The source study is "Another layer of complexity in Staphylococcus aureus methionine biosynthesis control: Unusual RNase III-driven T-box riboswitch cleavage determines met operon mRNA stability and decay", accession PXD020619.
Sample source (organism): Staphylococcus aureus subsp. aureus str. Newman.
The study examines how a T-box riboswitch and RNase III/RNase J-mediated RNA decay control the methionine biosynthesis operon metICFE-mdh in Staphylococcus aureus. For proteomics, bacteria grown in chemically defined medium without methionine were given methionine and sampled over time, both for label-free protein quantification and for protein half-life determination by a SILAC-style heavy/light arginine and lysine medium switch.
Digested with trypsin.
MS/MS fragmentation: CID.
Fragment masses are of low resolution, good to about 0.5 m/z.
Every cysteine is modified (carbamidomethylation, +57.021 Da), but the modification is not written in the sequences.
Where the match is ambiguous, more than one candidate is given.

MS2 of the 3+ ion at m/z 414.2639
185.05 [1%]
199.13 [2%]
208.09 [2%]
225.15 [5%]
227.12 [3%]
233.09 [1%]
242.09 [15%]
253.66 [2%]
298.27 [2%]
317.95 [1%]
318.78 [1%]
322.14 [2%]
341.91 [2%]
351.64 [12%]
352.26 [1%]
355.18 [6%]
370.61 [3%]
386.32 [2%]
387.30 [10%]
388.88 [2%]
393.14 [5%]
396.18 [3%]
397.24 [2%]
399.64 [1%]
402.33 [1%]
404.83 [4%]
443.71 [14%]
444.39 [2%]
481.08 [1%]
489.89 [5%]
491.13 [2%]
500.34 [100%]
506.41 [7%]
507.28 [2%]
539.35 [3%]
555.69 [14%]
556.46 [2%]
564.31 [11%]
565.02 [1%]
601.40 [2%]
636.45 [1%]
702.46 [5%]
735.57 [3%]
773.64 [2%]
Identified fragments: y2 = 322.14, y3 = 393.14, y4 = 506.41, y6 = 702.46, y6(2+) = 351.64, y7 = 773.64, y7(2+) = 387.30, y8(2+) = 443.71, y9(2+) = 500.34, y10(2+) = 564.31, b2 = 242.09, b3 = 355.18, b5 = 539.35, b7 = 735.57, b2-17 = 225.15, y10-18(2+) or y10-17(2+) = 555.69, y4 13C = 507.28
What it could be:
1. IQLLAPVIAHR(+10.01) (confidence 0.99)
Modifications: a heavy SILAC label on R11
Monoisotopic mass: 1239.7691 Da
Precursor mass error: +0.6 ppm
Cleavages seen: 8 of 10
Protein: UvrABC system protein A (uvrA, P63382)
Location: 150-160
Species: Staphylococcus aureus
Measured neutral mass: 1239.770 Da